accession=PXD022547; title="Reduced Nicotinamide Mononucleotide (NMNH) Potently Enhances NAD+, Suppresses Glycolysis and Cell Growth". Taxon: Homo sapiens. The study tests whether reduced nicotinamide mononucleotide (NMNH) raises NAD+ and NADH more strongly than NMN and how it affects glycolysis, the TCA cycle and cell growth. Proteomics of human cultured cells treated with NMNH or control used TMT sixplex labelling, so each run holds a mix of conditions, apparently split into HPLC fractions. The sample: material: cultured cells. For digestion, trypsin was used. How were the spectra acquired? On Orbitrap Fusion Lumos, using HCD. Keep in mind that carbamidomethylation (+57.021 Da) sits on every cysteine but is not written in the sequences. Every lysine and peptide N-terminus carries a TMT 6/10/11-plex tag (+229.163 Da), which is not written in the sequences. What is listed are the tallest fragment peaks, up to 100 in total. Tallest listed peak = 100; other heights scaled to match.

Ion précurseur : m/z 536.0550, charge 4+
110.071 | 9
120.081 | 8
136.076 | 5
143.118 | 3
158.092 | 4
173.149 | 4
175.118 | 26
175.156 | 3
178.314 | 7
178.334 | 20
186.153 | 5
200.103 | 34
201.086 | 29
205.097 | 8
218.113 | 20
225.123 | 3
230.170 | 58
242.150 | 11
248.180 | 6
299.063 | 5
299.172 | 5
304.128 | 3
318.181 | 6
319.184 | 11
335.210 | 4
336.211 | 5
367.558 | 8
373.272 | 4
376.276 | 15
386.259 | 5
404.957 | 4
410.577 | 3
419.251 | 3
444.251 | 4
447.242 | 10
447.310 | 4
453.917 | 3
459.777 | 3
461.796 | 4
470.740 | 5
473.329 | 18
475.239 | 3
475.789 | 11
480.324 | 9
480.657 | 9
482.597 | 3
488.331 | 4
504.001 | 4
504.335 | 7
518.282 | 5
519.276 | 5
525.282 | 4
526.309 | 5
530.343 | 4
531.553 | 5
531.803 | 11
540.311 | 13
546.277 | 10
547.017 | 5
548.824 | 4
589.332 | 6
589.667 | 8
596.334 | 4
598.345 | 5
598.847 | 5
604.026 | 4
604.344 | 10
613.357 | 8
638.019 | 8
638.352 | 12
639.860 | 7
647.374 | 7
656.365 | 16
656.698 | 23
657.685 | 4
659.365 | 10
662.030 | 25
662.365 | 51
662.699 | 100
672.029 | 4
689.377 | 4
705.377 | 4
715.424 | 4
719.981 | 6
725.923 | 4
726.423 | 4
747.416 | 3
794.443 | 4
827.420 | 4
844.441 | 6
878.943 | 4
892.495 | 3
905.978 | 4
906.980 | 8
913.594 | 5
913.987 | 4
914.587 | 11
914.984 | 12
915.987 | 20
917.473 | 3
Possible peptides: {"FKSEEQAMKAER": 0.90}
Calculated monoisotopic mass: 2140.1919 Da
Precursor error: -0.5 ppm
Matched intensity: 23%
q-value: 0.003
Observed mass: 2140.191 Da
Peak labels: y1 (175.118); y7++ (531.803); b4++ (475.789); b5++ (540.311); b6++ (604.344); b7++ (639.860); b8++ (705.377); b9+++ (589.667); b10+++ (613.357); b11+++ (656.365); y1-NH3 (158.092); y4-NH3 (715.424); parent-H2O++++ (531.553); F immonium (120.081); whole tag (230.170); b11+++ isotope (656.698)